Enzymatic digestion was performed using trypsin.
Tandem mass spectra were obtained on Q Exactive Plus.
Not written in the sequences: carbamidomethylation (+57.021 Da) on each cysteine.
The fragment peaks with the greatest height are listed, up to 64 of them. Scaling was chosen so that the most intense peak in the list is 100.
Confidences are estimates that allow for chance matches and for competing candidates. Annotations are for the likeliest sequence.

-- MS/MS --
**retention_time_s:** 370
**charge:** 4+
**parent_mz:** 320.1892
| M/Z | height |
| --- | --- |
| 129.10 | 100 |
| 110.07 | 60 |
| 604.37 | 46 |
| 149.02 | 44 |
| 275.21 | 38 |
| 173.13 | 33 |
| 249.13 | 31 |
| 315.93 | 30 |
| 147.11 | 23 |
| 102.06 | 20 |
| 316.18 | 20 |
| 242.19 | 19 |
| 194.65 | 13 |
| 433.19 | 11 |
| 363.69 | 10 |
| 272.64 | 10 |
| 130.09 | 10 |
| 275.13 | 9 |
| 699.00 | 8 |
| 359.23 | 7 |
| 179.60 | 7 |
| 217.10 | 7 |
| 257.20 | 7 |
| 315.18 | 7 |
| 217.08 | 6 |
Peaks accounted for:
147.11  y1 +K
275.21  y2 +K
194.65  y3++ +L
604.37  y5 +SE
359.23  y6++ +I
129.10  y1-H2O
130.09  y1-NH3
257.20  y2-H2O
249.13  b2-NH3
272.64  b5-NH3++
315.93  precursor-NH3++++
217.08  SE internal
242.19  LK internal
275.13  HH internal
433.19  HHAS internal
102.06  immonium E
110.07  immonium H
316.18  precursor-NH3++++ 13C
Proposed sequence: KHHASISELKK
Confidence: firm
Other possibilities: none
Molecular formula: C56H96N18O16; Theoretical neutral mass: 1276.7252 Da; Error: +2.0 ppm; Share of listed intensity explained: 80%; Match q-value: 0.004; Order not fixed by the main ion series: K1-S5, S7-E8